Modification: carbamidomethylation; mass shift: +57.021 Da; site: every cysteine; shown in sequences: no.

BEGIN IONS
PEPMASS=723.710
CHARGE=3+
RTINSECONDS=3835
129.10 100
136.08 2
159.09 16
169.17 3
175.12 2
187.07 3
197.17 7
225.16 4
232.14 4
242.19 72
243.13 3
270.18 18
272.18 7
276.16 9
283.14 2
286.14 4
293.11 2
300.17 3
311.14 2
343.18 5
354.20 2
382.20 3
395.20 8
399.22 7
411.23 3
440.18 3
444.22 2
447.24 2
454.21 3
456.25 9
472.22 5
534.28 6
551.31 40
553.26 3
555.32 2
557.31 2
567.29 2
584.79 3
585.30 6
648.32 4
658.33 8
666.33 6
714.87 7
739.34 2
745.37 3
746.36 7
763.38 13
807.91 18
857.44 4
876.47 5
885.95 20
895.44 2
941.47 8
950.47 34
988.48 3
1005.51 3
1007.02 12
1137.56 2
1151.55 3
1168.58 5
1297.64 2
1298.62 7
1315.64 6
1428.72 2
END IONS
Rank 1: KPQGGSGEIKTPEN[Deamidated]DLQ[Deamidated]RGR (prob. 50%)
Neutral mass: 2168.108 Da
Peaks accounted for: {"y1": 175.12, "y2": 232.14, "y6": 745.37, "y11": 1315.64, "y11^2+": 658.33, "y12": 1428.72, "y12^2+": 714.87, "y14^2+": 807.91, "b4": 411.23, "y11-18": 1297.64, "y11-17": 1298.62}

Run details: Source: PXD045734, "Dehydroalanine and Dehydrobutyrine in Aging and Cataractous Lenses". The specimen is from Homo sapiens. Digest: trypsin. Precursors were fragmented using HCD; instrument: Q Exactive.